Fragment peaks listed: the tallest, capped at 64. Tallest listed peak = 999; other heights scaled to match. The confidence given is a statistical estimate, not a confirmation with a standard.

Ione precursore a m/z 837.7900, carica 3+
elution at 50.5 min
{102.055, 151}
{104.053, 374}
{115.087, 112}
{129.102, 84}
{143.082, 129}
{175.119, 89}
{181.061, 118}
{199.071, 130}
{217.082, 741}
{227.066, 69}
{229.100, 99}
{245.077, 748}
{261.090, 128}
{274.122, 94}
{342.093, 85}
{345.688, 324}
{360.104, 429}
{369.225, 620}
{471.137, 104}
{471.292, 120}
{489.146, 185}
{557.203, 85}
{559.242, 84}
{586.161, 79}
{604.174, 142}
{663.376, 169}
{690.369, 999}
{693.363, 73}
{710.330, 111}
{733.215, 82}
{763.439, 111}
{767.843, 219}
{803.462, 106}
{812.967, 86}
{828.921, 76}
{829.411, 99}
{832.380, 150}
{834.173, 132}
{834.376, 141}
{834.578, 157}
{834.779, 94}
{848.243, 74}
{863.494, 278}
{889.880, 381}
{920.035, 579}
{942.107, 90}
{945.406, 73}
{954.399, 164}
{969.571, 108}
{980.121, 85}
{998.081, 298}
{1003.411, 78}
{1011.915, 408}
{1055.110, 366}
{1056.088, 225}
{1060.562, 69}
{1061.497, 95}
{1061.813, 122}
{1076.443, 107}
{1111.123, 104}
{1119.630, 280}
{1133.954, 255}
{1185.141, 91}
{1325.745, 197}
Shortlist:
* AAMENGVLTVTVPKEEDKKPQVK (99%)
Calculated monoisotopic mass: 2510.3414 Da
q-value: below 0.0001
Observed mass: 2510.348 Da
Order not fixed by the main ion series: T11-V12, P13-K19, P20-K23
Annotated peaks: y16++ at 920.04; imm(M) at 104.05; y19++ at 1055.11; y18++ at 998.08; y20++ at 1119.63; y15++ at 863.49; y11 at 1325.75; y11++ at 663.38; imm(E) at 102.06; b2 at 143.08; y4 at 471.29; a2 at 115.09; y13++ at 763.44; y17++ at 969.57; b3 at 274.12; y21++ at 1185.14; y14++ at 812.97; b6-NH3 at 557.20; y1-H2O at 129.10; b20-H2O++ at 1060.56

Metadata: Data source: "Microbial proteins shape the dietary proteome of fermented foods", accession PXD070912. Sample details: material: tempeh; extract: SDS lysate, S-Trap tryptic peptides. The protease here was trypsin. Instrument: Orbitrap Exploris 480, HCD.